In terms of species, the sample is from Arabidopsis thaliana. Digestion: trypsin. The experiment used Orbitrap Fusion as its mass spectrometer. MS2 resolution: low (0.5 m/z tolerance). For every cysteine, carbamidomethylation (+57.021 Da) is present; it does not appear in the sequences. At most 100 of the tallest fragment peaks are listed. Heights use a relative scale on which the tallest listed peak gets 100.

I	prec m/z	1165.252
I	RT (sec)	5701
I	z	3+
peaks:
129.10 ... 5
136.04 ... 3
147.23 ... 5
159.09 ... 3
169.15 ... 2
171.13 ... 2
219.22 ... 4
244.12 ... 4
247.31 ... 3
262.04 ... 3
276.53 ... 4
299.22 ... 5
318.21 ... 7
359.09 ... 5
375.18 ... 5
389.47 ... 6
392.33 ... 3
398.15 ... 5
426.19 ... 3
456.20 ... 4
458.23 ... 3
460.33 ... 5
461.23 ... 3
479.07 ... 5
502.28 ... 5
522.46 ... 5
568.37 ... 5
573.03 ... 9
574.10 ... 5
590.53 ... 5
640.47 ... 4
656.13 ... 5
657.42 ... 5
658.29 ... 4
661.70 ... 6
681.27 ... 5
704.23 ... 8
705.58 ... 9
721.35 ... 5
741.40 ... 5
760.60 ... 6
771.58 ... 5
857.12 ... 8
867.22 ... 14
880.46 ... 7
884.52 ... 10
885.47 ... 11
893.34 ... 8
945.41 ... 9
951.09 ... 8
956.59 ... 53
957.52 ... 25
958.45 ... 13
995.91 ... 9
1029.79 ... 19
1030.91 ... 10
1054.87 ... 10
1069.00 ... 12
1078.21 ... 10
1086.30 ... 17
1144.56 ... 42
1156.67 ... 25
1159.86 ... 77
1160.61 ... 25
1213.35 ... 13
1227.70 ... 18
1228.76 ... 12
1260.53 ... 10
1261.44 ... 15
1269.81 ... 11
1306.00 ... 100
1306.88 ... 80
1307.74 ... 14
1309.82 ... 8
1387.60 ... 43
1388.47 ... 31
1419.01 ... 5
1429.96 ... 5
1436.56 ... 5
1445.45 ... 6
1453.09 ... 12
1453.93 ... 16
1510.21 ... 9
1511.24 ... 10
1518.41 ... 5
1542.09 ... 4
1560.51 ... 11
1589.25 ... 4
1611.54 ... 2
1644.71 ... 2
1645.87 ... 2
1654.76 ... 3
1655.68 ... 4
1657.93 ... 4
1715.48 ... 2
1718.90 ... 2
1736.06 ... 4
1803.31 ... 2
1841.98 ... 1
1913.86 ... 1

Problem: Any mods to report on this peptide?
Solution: Yes, oxidation on M3.

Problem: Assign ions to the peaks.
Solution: 147.23 = y1 +K, 502.28 = y4 +LIE, 760.60 = y6 +EE, 956.59 = y8 +PV, 1156.67 = y10 +SI, 1227.70 = y11 +A, 771.58 = y14++ +SNI, 893.34 = y16++ +KD, 1029.79 = y19++ +GTD, 1086.30 = y20++ +L, 1306.00 = y25++, 1387.60 = y26++ +Y, 1453.09 = y27++ +M, 1510.21 = y28++ +N, 1560.51 = y29++ +T, 171.13 = b2 +LG, 318.21 = b3 +M(+15.99), 375.18 = b4 +G, 721.35 = b7 +TNM, 1213.35 = b24++, 1269.81 = b25++ +I, 129.10 = y1-H2O, 458.23 = b5-H2O, 704.23 = b7-NH3, 867.22 = b8-NH3, 1160.61 = b23-H2O++, 1260.53 = b25-H2O++, 136.04 = imm(Y), 957.52 = y8 isotope, 1228.76 = y11 isotope

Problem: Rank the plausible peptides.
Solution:
1) LGM(+15.99)GTNMYPSAALLGTDKDSNIASIPVEELIEK - confident

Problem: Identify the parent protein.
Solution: ATPase 1, plasma membrane-type (AHA1, P20649), residues 525 to 557; number of other genes with the same peptide: 1.

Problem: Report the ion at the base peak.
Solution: Peak m/z 1306.00 -> y25++: the last 25 residues (PSAALLGTDKDSNIASIPVEELIEK), charge 2+.